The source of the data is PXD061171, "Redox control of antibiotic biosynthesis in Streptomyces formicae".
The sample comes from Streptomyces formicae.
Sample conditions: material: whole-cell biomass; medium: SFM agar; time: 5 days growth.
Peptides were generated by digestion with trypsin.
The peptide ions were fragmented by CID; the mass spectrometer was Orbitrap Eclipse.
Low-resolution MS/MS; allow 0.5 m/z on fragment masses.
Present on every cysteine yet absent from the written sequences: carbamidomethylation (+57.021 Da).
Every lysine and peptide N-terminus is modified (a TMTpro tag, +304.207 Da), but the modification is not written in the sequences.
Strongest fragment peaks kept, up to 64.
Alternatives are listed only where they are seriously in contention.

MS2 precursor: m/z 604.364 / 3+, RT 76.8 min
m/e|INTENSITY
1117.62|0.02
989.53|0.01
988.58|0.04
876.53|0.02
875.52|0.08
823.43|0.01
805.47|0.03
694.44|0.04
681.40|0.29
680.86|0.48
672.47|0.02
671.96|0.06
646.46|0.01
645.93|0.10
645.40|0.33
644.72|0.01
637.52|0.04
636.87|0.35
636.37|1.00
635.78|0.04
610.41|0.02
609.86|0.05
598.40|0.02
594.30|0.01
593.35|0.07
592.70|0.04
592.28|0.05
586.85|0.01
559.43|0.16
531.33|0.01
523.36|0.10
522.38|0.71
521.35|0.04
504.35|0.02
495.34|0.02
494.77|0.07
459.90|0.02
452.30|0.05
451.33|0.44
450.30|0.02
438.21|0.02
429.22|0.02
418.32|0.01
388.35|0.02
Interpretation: LLGGTELETAAK, 99%
Bonds covered: 7 of 11; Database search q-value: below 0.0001; Protein: Phosphoenolpyruvate carboxylase (ppc, A0A291Q9V6); Protein positions: 66-77; Precursor neutral mass: 1810.070 Da
Assigned peaks: [(451.33, "y1"), (522.38, "y2"), (593.35, "y3"), (694.44, "y4"), (418.32, "b1"), (875.52, "b6"), (988.58, "b7"), (494.77, "b7++"), (1117.62, "b8"), (559.43, "b8++"), (609.86, "b9++"), (680.86, "b11++"), (504.35, "y2-H2O"), (805.47, "y5-H2O"), (636.37, "b10-H2O++"), (671.96, "b11-H2O++"), (645.40, "b4 or b10++"), (452.30, "y1 isotope"), (523.36, "y2 isotope"), (594.30, "y3 isotope"), (876.53, "b6 isotope"), (989.53, "b7 isotope")]